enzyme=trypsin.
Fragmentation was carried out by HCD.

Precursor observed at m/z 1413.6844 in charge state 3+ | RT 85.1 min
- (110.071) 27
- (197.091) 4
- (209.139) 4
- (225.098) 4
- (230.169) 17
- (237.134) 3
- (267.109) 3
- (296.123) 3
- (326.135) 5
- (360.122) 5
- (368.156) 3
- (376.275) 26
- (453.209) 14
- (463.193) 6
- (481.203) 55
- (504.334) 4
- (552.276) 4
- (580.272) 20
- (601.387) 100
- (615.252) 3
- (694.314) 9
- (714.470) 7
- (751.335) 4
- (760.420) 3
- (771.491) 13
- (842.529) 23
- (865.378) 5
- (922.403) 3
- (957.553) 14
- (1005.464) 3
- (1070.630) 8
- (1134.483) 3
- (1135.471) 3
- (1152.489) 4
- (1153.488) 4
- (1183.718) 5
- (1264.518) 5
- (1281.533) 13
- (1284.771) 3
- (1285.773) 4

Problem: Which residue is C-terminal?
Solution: That is lysine (K).

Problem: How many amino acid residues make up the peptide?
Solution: The peptide has 37 residues.

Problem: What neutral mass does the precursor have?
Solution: Applying (m/z − 1.00728) × 3 yields 4238.031 Da.

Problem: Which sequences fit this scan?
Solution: (ac)-ATEHVNGNGTEEPM(ox)DTTSAVIHSENFQTLLDAGLPQK(tmt)
Confidence: very strong

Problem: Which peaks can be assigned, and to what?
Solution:
y1	376.275
y2	504.334
y3	601.387
y4	714.470
y5	771.491
y6	842.529
y7	957.553
y8	1070.630
y9	1183.718
y10	1284.771
b4	481.203
b5	580.272
b6	694.314
b7	751.335
b8	865.378
b9	922.403
b11	1152.489
b12	1281.533
b2-H2O	197.091
b3-H2O	326.135
b4-H2O	463.193
b11-H2O	1134.483
b11-NH3	1135.471
a4	453.209
a5	552.276
HV-CO internal	209.139
HS internal	225.098
HV internal	237.134
EH internal	267.109
PM(ox)D internal	360.122
TEH internal	368.156
imm. H	110.071
whole tag	230.169
b11 13C	1153.488
y10 13C	1285.773

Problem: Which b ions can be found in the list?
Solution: b4, b5, b6, b7, b8, b9, b11 and b12.